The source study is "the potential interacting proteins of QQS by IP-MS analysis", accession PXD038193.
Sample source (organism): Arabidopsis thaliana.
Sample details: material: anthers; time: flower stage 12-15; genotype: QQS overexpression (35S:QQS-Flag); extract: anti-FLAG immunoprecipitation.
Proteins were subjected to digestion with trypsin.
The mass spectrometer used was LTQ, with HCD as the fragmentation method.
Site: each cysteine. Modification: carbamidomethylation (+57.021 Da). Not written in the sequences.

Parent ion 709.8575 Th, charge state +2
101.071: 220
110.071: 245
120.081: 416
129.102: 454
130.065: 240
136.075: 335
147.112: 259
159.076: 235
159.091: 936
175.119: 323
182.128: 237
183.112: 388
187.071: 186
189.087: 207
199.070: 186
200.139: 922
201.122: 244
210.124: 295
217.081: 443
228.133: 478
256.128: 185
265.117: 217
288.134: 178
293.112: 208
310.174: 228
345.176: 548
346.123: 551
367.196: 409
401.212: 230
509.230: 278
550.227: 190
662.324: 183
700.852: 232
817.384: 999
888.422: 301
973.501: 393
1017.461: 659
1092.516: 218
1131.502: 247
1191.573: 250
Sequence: QVVGFAPGIECNK
Posterior probability: 99%
Also possible: nothing close
Theoretical neutral mass: 1417.7024 Da
Matched intensity: 42%
Bonds covered: 6 of 12
Matched peaks:
mz,ion
147.11,y1+
550.23,y4+
817.38,y7+
888.42,y8+
1092.52,y10+
1191.57,y11+
228.13,b2+
129.10,y1-H2O+
210.12,b2-H2O+
310.17,b3-NH3+
367.20,b4-NH3+
101.07,a1+
200.14,a2+
700.85,precursor-H2O++
120.08,imm F